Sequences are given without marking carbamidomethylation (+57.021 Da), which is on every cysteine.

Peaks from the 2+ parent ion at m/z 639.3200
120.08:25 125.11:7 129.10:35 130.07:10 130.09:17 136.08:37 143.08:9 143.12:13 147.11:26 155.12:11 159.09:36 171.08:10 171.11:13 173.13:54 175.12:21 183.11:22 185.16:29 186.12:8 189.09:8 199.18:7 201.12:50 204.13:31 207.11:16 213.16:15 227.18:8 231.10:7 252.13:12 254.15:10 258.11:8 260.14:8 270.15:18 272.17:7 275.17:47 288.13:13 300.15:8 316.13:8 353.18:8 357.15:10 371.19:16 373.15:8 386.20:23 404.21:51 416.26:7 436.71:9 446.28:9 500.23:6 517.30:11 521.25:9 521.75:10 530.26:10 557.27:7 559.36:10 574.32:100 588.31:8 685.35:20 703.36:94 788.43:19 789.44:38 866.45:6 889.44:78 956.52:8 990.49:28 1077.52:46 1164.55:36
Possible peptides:
#1 LSSTWEGIQ[Deamidated]AGK, 99%
Mods: deamidation on Q9; Calculated monoisotopic mass: 1276.6299 Da; Precursor mass error: -3.5 ppm; Bond coverage: 11 of 11; From protein: Transaldolase (TALDO1, P37837); Position in protein: 143-154; Organism: Homo sapiens; Residues whose order the peaks leave open: none
Peak labels:
120.08 25 ?
125.11 7 ?
129.10 35 y1-H2O
130.07 10 ?
130.09 17 y1-NH3
136.08 37 ?
143.08 9 ?
143.12 13 int(GI-CO)
147.11 26 y1
155.12 11 ?
159.09 36 Imm-W
171.08 10 int(ST-H2O)
171.11 13 int(GI)
173.13 54 a2
175.12 21 ?
183.11 22 b2-H2O
185.16 29 ?
186.12 8 y2-H2O
189.09 8 int(ST)
199.18 7 ?
201.12 50 b2
204.13 31 y2
207.11 16 ?
213.16 15 ?
227.18 8 ?
231.10 7 ?
252.13 12 ?
254.15 10 ?
258.11 8 ?
260.14 8 int(TW-CO)
270.15 18 b3-H2O
272.17 7 ?
275.17 47 y3
288.13 13 int(TW)
300.15 8 int(EGI)
316.13 8 int(WE)
353.18 8 ?
357.15 10 ?
371.19 16 b4-H2O
373.15 8 int(WEG)
386.20 23 y4-H2O
404.21 51 y4
416.26 7 ?
436.71 9 y8-NH3^2+
446.28 9 ?
500.23 6 ?
517.30 11 y5
521.25 9 ?
521.75 10 ?
530.26 10 y10-H2O^2+
557.27 7 b5-H2O
559.36 10 ?
574.32 100 y6
588.31 8 ?
685.35 20 y7-H2O
703.36 94 y7
788.43 19 ?
789.44 38 ?
866.45 6 ?
889.44 78 y8
956.52 8 ?
990.49 28 y9
1077.52 46 y10
1164.55 36 y11

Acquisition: Material from Homo sapiens was analysed. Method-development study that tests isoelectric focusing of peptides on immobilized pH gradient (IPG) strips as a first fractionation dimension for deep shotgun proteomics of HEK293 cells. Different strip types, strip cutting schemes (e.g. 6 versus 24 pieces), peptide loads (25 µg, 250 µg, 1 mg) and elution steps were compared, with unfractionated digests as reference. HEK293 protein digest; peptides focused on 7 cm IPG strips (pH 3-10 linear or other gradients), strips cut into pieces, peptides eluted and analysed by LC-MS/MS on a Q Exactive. Digestion of the proteins employed trypsin. MS2 fragmentation method: HCD.